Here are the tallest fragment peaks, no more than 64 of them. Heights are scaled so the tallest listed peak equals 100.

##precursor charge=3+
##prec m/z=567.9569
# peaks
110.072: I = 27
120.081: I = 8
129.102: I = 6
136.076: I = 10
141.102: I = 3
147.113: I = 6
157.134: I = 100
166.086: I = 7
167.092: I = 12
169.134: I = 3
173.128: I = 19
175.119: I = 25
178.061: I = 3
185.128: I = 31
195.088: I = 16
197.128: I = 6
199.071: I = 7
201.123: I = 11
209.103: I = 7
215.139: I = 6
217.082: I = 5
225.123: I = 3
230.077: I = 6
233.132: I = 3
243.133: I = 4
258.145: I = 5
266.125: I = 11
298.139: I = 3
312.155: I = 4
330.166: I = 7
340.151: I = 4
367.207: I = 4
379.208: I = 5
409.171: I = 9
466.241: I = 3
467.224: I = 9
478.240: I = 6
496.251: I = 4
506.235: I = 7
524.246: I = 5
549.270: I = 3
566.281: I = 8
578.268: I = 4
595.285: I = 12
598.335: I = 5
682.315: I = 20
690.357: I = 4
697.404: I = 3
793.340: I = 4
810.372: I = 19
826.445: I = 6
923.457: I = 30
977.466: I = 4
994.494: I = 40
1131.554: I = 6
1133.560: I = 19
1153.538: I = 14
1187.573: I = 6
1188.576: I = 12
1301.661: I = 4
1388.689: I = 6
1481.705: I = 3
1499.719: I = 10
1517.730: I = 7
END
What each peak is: 175.12: y1 +R; 467.22: y3 +YE; 595.29: y4 +Q; 682.32: y5 +S; 810.37: y6 +Q; 923.46: y7 +L; 994.49: y8 +A; 1131.55: y9 +H; 566.28: y9 2+; 1188.58: y10 +G; 1301.66: y11 +I; 1388.69: y12 +S; 1517.73: y13 +E; 185.13: b2 +AL; 793.34: y6-NH3; 977.47: y8-NH3; 1499.72: y13-H2O; 690.36: b7-H2O; 157.13: a2; 167.09: int. GH-CO; 173.13: int. SI-CO; 195.09: int. GH; 199.07: int. ES-H2O; 201.12: int. SI; 209.10: int. HA; 215.14: int. LE-CO; 217.08: int. ES; 225.12: int. LE-H2O; 243.13: int. LE; 258.15: int. SIG; 266.13: int. GHA; 312.16: int. LES-H2O; 330.17: int. LES; 379.21: int. IGHA; 110.07: imm(H); 136.08: imm(Y)
Candidates, best first:
  ALESIGHALQSQYER, probability 0.99
Elemental formula: C73H116N22O25
Calculated monoisotopic mass: 1700.8482 Da
Matched intensity: 76%
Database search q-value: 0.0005
Order not shown by the fragments: A1-L2, Y13-E14

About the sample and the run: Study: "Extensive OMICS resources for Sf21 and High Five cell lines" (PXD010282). The study's record names Spodoptera frugiperda and Trichoplusia ni. The enzyme used for digestion was trypsin. Charge deconvolution was applied to those fragments whose charge was readable.